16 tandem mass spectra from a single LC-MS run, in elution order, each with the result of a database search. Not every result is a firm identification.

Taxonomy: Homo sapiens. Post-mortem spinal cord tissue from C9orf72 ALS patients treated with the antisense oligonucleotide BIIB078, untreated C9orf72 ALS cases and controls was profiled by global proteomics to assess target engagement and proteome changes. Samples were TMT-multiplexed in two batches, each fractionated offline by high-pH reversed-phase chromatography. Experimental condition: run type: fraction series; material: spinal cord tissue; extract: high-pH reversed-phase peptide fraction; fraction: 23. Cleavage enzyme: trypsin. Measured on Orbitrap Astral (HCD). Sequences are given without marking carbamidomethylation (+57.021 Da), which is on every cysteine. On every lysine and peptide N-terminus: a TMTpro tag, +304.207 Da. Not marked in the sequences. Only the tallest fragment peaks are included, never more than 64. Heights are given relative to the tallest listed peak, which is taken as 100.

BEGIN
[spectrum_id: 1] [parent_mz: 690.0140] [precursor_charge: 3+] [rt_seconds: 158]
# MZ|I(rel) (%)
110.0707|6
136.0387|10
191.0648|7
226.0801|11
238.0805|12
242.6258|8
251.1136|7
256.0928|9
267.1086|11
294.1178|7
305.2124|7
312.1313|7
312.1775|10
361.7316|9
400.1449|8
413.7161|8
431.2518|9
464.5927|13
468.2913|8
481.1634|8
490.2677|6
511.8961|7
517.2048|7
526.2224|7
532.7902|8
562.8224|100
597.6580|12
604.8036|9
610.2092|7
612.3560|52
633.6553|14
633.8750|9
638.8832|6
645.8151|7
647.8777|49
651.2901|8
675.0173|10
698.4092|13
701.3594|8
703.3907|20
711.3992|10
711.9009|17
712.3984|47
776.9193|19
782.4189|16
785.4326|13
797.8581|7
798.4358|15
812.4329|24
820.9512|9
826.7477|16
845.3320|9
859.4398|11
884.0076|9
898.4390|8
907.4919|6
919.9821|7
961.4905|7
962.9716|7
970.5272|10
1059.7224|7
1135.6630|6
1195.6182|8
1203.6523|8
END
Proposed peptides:
- EKEEVAEEAQSGGD[Dehydrated] (60%)
- EKEEVAEEAQS[Dehydrated]GGD (25%)
Localization is not certain.
Peak assignments under the best match: 305.2124 cleaved tag; 562.8224 b4++; 612.3560 b5++; 647.8777 b6++; 703.3907 b7-H2O++; 712.3984 b7++; 776.9193 b8++; 812.4329 b9++; 845.3320 y9; 919.9821 b11++

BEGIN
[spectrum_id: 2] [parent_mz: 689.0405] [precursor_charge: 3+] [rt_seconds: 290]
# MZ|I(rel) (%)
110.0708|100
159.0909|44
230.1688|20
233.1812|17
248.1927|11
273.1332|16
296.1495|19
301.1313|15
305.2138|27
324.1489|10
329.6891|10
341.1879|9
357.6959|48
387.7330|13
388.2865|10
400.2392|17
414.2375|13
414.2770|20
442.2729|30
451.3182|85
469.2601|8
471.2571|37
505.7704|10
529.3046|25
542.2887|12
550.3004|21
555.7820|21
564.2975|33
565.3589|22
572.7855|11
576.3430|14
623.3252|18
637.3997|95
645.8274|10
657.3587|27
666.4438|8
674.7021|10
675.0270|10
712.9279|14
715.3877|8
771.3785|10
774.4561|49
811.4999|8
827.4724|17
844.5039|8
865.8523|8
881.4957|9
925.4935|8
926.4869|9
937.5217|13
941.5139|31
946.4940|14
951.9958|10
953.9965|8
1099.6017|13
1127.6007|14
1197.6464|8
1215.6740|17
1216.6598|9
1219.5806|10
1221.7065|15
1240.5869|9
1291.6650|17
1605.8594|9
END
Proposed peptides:
- HSQGINWYHWK picked at isotope +1 (99%)
Modifications: only the fixed ones; Residues whose order the peaks leave open: none
Peak assignments: 110.0708 immonium H; 159.0909 immonium W; 273.1332 NW-CO internal; 301.1313 NW internal; 305.2138 cleaved tag; 357.6959 b4++; 387.7330 y3++; 414.2375 b5++; 414.2770 a1; 442.2729 b1; 451.3182 y1; 469.2601 y4++; 471.2571 b6++; 529.3046 b2; 555.7820 b7-NH3++; 564.2975 b7++; 637.3997 y2; 645.8274 b8++; 657.3587 b3; 774.4561 y3; 827.4724 b5; 937.5217 y4; 941.5139 b6; 1099.6017 a7; 1127.6007 b7

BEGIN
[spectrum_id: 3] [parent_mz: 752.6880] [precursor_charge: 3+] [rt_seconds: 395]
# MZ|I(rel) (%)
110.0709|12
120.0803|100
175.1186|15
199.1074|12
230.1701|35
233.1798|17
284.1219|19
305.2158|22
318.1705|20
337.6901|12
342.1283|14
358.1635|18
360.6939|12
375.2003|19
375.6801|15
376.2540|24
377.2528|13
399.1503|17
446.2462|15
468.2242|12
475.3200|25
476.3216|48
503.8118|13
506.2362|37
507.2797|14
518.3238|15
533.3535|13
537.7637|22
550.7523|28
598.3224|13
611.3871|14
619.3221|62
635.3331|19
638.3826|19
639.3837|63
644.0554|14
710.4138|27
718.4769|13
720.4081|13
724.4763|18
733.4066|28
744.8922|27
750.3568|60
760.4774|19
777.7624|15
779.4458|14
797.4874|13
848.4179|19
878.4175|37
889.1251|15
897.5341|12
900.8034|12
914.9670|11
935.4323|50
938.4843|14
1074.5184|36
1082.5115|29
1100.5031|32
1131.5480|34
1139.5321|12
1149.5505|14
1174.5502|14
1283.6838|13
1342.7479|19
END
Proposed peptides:
- DSQDAGGFGPEDRLMAER picked at isotope +1 (90%)
Modifications: only the fixed ones; Residues whose order the peaks leave open: D1-S2, A5-G6, P10-R13, A16-E17
Peak assignments: 120.0803 immonium F; 175.1186 y1; 284.1219 GPE internal; 305.2158 cleaved tag; 342.1283 PED internal; 375.2003 y3; 399.1503 GPED internal; 506.2362 y4; 507.2797 b2; 619.3221 y5; 635.3331 b3; 750.3568 b4; 878.4175 b6; 935.4323 b7; 1082.5115 b8; 1139.5321 b9

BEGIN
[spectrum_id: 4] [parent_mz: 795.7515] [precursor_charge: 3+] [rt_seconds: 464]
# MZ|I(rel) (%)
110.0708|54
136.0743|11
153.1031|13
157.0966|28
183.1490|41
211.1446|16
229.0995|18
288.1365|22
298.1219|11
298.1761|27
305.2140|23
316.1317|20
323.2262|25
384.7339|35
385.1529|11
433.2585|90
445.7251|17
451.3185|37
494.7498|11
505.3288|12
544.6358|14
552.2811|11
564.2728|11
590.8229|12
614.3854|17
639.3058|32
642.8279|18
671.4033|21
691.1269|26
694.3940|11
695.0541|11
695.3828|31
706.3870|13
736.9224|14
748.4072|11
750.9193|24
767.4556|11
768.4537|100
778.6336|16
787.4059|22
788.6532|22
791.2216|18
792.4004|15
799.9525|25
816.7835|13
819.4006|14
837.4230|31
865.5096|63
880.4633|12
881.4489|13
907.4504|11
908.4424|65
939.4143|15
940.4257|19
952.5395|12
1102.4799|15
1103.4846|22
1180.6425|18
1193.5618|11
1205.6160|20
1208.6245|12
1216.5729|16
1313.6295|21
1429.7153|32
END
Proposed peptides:
- CSSPTAPLSPMSPPGYK (99%)
Modifications: only the fixed ones; Error: -1.6 ppm; Residues whose order the peaks leave open: C1-S2, P4-T5, P7-S9, P10-M11
Peak assignments: 136.0743 immonium Y; 183.1490 PL-CO internal; 211.1446 PL internal; 229.0995 PM internal; 298.1219 SPM-H2O internal; 298.1761 PLS internal; 305.2140 cleaved tag; 316.1317 SPM internal; 384.7339 y4++; 433.2585 y5++; 451.3185 y1; 552.2811 b2; 590.8229 y8++; 614.3854 y2; 639.3058 b3; 671.4033 y3; 768.4537 y4; 819.4006 b5-H2O; 837.4230 b5; 865.5096 y5; 908.4424 b6; 952.5395 y6; 1180.6425 y8; 1205.6160 b9

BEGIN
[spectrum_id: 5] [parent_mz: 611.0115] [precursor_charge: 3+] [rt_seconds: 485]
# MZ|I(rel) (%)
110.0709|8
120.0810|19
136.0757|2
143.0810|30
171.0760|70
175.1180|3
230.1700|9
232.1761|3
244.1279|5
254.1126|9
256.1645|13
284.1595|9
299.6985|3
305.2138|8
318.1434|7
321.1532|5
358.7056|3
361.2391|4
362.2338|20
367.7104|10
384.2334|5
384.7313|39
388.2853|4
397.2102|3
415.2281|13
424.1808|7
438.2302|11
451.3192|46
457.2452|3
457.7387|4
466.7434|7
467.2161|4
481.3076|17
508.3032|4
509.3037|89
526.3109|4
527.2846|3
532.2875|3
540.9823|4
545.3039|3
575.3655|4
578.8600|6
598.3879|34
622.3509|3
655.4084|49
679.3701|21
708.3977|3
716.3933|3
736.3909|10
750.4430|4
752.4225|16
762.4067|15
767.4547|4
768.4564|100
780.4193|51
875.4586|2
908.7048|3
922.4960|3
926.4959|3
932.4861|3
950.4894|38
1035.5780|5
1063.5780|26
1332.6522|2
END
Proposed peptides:
- GFP[Oxidation]GTP[Oxidation]GLP[Oxidation]GFK (75%)
Peak assignments: 120.0810 immonium F; 143.0810 P[Oxidation]G-CO internal; 171.0760 P[Oxidation]G internal; 284.1595 P[Oxidation]GL internal; 299.6985 y2++; 305.2138 cleaved tag; 318.1434 FP[Oxidation]G internal; 362.2338 b1; 384.7313 y4++; 397.2102 P[Oxidation]GLP[Oxidation] internal; 451.3192 y1; 481.3076 a2; 509.3037 b2; 526.3109 y7++; 598.3879 y2; 622.3509 b3; 655.4084 y3; 679.3701 b4; 750.4430 y4-H2O; 752.4225 a5; 762.4067 b5-H2O; 768.4564 y4; 780.4193 b5; 875.4586 b6-H2O; 922.4960 a7; 932.4861 b7-H2O; 950.4894 b7; 1035.5780 a8; 1063.5780 b8

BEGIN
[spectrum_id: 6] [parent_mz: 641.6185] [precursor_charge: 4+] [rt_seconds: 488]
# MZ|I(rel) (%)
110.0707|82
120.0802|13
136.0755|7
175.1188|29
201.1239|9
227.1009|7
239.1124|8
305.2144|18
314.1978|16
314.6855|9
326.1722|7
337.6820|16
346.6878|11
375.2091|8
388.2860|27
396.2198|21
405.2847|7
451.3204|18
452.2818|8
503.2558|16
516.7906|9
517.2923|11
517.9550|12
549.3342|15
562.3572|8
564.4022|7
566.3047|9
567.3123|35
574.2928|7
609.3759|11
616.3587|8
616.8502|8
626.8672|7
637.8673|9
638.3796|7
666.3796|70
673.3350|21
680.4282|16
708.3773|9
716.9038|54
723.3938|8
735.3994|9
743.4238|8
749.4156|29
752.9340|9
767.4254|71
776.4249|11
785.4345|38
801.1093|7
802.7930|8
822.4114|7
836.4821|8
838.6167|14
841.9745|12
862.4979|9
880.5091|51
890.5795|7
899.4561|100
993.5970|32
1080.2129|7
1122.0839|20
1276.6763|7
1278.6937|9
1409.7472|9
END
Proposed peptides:
- FDVTLLHTKPEVAAQER picked at isotope +1 (99%)
Modifications: only the fixed ones; Residues whose order the peaks leave open: P10-V12, A14-E16
Peak assignments: 110.0707 immonium H; 120.0802 immonium F; 175.1188 y1; 201.1239 VT internal; 227.1009 PE internal; 239.1124 HT internal; 305.2144 cleaved tag; 326.1722 PEV internal; 452.2818 b1; 503.2558 y4; 567.3123 b2; 574.2928 y5; 616.3587 b8++; 638.3796 a3; 666.3796 b3; 716.9038 y10++; 749.4156 b4-H2O; 767.4254 b4; 776.4249 y11-H2O++; 785.4345 y11++; 841.9745 y12++; 862.4979 b5-H2O; 880.5091 b5; 899.4561 y8; 993.5970 b6

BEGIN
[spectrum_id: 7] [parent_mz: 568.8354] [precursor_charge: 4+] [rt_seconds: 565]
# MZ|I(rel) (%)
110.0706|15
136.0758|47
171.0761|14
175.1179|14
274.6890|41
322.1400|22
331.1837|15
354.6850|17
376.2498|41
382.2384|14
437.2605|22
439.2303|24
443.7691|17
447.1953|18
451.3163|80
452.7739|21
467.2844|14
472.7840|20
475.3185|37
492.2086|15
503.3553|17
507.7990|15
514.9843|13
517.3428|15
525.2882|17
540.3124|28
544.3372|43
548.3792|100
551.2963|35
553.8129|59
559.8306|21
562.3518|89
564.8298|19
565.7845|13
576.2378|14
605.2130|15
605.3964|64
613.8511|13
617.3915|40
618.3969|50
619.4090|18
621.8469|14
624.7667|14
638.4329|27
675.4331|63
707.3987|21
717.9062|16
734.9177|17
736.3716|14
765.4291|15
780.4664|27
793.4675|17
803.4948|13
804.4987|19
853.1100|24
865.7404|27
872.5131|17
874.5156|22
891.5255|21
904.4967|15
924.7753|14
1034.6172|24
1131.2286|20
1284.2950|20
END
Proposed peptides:
- AVSIQTGYLIQSTGPK picked at isotope +1 (99%)
Modifications: only the fixed ones; Residues whose order the peaks leave open: T6-L9, I10-Q11, S12-T13
Peak assignments: 136.0758 immonium Y; 274.6890 y2++; 322.1400 TGY internal; 376.2498 b1; 451.3163 y1; 475.3185 b2; 544.3372 b3-H2O; 548.3792 y2; 562.3518 b3; 605.3964 y3; 675.4331 b4; 734.9177 y11++; 793.4675 y5; 803.4948 b5; 804.4987 b5 13C; 904.4967 y6-NH3; 1034.6172 y7

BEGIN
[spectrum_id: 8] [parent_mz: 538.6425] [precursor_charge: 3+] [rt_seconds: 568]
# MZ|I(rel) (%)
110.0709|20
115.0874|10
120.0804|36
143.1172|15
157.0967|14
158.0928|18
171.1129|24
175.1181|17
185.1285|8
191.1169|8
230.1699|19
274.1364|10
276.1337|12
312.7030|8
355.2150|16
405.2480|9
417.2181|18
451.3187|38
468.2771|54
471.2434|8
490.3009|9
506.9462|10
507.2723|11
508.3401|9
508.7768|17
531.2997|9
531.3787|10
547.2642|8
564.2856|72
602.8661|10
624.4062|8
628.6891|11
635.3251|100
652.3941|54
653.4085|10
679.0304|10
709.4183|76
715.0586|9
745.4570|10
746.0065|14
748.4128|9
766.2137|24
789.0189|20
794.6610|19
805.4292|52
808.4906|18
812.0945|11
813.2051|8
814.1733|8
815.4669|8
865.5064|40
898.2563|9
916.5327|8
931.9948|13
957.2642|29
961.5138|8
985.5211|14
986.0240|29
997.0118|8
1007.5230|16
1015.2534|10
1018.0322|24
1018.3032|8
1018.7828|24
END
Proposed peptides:
- YAIGVGLAFQNR picked at isotope +1 (99%)
Modifications: only the fixed ones; Residues whose order the peaks leave open: A2-I3, Q10-N11
Peak assignments: 120.0804 immonium F; 143.1172 IG-CO internal; 157.0967 GV internal; 158.0928 y1-NH3; 171.1129 IG internal; 175.1181 y1; 185.1285 AI internal; 274.1364 y4-NH3++; 276.1337 FQ internal; 417.2181 y3; 468.2771 b1; 547.2642 y4-NH3; 564.2856 y4; 624.4062 a3; 635.3251 y5; 652.3941 b3; 709.4183 b4; 748.4128 y6; 805.4292 y7; 808.4906 b5; 865.5064 b6; 961.5138 y9

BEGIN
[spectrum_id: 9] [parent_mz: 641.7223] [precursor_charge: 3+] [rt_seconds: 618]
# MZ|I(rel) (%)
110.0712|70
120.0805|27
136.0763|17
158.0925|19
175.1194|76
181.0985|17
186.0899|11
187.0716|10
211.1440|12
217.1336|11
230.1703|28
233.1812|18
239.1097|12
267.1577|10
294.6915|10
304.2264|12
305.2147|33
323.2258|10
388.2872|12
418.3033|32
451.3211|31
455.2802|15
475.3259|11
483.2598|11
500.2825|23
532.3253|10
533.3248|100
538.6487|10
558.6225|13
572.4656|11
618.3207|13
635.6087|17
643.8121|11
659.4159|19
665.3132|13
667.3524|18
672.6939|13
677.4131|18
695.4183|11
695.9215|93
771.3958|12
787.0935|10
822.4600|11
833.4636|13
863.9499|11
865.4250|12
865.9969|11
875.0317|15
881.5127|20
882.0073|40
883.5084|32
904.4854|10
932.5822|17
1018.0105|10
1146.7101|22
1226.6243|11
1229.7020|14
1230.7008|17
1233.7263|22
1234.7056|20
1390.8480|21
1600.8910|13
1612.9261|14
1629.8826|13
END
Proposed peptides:
- LDPFTIKPLDR (99%)
Modifications: only the fixed ones; Error: -1.8 ppm; Residues whose order the peaks leave open: P3-F4, T5-I6, P8-D10
Peak assignments: 120.0805 immonium F; 158.0925 y1-NH3; 175.1194 y1; 305.2147 cleaved tag; 418.3033 b1; 483.2598 y4-NH3; 500.2825 y4; 533.3248 b2; 695.9215 y9++; 875.0317 b10++; 932.5822 y5; 1146.7101 y7; 1390.8480 y9

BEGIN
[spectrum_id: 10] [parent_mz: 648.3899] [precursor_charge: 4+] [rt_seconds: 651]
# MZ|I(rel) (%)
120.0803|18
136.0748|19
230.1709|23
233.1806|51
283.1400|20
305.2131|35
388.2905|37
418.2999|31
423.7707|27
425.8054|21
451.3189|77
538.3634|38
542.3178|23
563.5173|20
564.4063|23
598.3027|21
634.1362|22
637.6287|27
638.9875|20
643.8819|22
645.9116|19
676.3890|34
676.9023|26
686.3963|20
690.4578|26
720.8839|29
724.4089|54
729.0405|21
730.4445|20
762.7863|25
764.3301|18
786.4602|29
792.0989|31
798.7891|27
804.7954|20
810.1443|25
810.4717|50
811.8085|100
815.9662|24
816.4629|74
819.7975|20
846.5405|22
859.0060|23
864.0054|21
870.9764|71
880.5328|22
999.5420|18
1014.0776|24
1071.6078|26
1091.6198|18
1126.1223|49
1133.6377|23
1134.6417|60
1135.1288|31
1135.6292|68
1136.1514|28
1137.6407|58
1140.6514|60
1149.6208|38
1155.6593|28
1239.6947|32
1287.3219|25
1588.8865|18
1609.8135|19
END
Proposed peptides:
- LKPQYLEELPGQLK + a sodium ion in place of a proton (+21.982 Da) (site open) (90%)
Peak assignments: 136.0748 immonium Y; 283.1400 PGQ internal; 305.2131 cleaved tag; 418.2999 b1; 423.7707 y5++; 425.8054 b2++; 451.3189 y1; 538.3634 b4++; 564.4063 y2; 643.8819 parent-H2O++++; 676.9023 y9++; 816.4629 b8++; 846.5405 y5; 864.0054 b9-H2O++; 870.9764 y12++; 1014.0776 b12++; 1239.6947 y8

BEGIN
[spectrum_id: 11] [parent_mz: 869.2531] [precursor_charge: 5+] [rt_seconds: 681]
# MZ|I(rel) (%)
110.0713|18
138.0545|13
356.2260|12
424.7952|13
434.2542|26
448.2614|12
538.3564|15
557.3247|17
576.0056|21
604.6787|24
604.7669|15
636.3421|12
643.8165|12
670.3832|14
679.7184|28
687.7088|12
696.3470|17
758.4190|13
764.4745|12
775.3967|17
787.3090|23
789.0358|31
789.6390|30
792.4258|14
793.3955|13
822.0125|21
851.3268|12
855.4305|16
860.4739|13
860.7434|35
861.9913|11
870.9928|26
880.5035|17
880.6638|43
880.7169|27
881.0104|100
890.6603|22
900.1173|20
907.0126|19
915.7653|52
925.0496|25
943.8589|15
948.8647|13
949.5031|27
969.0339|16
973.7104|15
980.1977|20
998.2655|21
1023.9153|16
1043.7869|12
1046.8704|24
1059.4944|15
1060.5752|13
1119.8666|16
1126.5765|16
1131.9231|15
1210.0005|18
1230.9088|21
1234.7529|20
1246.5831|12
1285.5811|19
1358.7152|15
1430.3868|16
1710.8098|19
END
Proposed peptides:
- LCPHPLLRPPPSAAPQAILCHPSLQPEEYMAYVQR picked at isotope +1 (60%)
Peak assignments: 110.0713 immonium H; 557.3247 b12+++; 604.6787 b14+++; 636.3421 y5; 679.7184 b16+++; 861.9913 b13-H2O++; 870.9928 b13++; 1059.4944 y8; 1285.5811 y10; 1710.8098 y14

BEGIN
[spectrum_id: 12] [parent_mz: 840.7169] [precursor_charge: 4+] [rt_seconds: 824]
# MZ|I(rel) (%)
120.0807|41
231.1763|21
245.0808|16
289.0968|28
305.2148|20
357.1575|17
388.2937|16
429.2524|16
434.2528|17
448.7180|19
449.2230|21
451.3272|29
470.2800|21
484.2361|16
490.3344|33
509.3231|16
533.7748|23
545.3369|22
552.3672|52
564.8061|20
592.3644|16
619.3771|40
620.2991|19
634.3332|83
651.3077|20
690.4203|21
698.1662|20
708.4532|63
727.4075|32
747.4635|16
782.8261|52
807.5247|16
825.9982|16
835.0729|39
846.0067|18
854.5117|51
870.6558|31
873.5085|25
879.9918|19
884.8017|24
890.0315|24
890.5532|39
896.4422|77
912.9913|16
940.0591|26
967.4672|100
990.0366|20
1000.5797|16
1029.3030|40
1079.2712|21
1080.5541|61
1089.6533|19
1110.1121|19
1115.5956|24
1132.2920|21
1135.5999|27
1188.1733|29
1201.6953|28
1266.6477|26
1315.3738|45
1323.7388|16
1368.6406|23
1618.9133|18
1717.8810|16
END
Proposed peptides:
- EEAFDAICQLVAGKEPANVGVTK picked at isotope +1 (99%)
Modifications: only the fixed ones; Residues whose order the peaks leave open: E2-A3, F4-D5, C8-Q9, L10-V11, K14-E15, P16-N18, G20-V21
Peak assignments: 120.0807 immonium F; 289.0968 CQ internal; 305.2148 cleaved tag; 434.2528 b1; 451.3272 y1; 545.3369 y8++; 552.3672 y2; 634.3332 b3; 708.4532 y4; 807.5247 y5; 825.9982 y10++; 846.0067 y11-NH3++; 854.5117 y11++; 890.0315 y12++; 896.4422 b5; 967.4672 b6; 1080.5541 b7; 1089.6533 y8; 1135.5999 b15++; 1188.1733 y17-NH3++; 1368.6406 b9

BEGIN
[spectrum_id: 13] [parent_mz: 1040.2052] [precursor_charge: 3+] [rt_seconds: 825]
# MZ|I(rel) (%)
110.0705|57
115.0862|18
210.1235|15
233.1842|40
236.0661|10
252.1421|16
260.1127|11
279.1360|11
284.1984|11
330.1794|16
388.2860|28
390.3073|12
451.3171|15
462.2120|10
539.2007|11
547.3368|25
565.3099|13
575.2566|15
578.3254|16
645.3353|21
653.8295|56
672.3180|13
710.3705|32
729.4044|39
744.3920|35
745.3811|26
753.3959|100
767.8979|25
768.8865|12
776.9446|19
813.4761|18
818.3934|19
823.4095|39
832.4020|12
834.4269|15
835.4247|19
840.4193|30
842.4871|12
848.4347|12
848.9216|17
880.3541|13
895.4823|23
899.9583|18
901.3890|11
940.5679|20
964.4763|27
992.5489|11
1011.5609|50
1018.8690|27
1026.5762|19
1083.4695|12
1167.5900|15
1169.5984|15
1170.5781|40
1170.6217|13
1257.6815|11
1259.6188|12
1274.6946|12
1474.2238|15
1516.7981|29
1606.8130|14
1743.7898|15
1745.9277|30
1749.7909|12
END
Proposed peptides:
- IEAYNICHLNYFTFSPIYDK picked at isotope +2 (75%)
Peak assignments: 110.0705 immonium H; 390.3073 a1; 451.3171 y1; 547.3368 b2; 578.3254 y7-H2O++; 729.4044 y3; 842.4871 y4; 848.4347 b11++; 895.4823 b5; 1026.5762 y6; 1257.6815 y8-NH3; 1274.6946 y8

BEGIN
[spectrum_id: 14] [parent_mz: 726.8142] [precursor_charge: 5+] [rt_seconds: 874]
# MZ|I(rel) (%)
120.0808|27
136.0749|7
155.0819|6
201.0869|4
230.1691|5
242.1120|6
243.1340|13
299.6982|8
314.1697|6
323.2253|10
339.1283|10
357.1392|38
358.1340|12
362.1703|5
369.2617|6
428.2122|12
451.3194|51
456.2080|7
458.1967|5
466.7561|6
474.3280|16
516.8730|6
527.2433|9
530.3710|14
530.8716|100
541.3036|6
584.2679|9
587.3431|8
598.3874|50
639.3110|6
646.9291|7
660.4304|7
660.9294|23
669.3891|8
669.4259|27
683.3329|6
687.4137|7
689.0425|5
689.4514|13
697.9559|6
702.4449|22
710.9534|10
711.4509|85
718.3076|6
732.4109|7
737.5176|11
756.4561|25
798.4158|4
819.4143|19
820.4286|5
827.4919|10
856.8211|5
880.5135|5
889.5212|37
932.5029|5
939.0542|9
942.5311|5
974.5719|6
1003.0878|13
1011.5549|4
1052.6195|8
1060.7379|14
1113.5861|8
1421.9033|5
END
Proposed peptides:
- KPLLPYTPGSDVAGVIEAVGDNASAFK picked at isotope +1 (99%)
Modifications: only the fixed ones; Residues whose order the peaks leave open: P2-L3, P5-Y6, P8-D11, I16-V19, G20-N22
Peak assignments: 120.0808 immonium F; 136.0749 immonium Y; 155.0819 PG internal; 201.0869 EA internal; 242.1120 PGS internal; 243.1340 IE internal; 299.6982 y2++; 314.1697 IEA internal; 357.1392 PGSD internal; 358.1340 GDNA internal; 362.1703 PYT internal; 369.2617 b1++; 451.3194 y1; 456.2080 PGSDV internal; 474.3280 b3++; 527.2433 PGSDVA internal; 530.8716 b4++; 598.3874 y2; 660.9294 b6++; 669.4259 y3; 702.4449 b7-H2O++; 711.4509 b7++; 737.5176 b1; 756.4561 y4; 827.4919 y5; 880.5135 b11-H2O++; 889.5212 b11++; 939.0542 b12++; 974.5719 b13++; 1003.0878 b14++; 1052.6195 b15++; 1060.7379 b4; 1113.5861 y8; 1421.9033 b7

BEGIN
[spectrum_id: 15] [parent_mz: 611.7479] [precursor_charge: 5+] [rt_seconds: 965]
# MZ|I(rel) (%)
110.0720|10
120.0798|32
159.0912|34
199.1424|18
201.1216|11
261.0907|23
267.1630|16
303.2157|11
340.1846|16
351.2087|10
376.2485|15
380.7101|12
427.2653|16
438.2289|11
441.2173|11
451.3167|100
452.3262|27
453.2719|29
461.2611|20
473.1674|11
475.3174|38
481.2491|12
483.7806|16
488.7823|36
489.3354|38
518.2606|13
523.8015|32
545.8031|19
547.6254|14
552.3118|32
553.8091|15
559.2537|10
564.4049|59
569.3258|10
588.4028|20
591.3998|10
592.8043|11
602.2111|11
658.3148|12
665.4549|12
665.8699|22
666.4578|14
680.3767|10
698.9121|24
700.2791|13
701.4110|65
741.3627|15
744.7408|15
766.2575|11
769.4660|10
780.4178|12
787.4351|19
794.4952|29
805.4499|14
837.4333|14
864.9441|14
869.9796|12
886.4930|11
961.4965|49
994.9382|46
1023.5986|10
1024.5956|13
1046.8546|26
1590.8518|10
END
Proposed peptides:
- ALPDMEVVGLNFSSATTPELLLK picked at isotope +1 (90%)
Modifications: only the fixed ones; Residues whose order the peaks leave open: P3-D4, M5-E6, V7-F12, S13-L21
Peak assignments: 120.0798 immonium F; 340.1846 PEL internal; 376.2485 b1; 451.3167 y1; 453.2719 PELL internal; 473.1674 PDME internal; 489.3354 b2; 564.4049 y2; 701.4110 b4; 961.4965 b6; 1590.8518 b12

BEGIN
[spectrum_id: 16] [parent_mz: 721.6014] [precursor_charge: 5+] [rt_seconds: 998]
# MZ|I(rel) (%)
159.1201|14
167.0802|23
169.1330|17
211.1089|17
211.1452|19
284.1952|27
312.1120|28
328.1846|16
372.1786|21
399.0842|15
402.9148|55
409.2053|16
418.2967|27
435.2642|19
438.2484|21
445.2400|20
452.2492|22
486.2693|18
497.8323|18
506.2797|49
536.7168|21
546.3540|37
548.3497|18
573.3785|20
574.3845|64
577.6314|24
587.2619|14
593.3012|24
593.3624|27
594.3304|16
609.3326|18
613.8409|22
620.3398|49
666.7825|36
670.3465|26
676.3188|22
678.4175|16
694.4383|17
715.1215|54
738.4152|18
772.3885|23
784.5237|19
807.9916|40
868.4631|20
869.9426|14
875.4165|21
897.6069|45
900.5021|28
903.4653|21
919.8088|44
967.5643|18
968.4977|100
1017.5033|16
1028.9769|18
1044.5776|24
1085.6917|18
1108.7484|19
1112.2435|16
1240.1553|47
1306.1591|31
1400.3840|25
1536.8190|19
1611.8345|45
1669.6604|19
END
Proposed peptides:
- LGVPLLPLTPAIYTGAVEEPAEVPVPEQGWR picked at isotope +1 (60%)
Peak assignments: 418.2967 b1; 574.3845 b3; 772.3885 y6; 784.5237 b5; 897.6069 b6; 968.4977 y8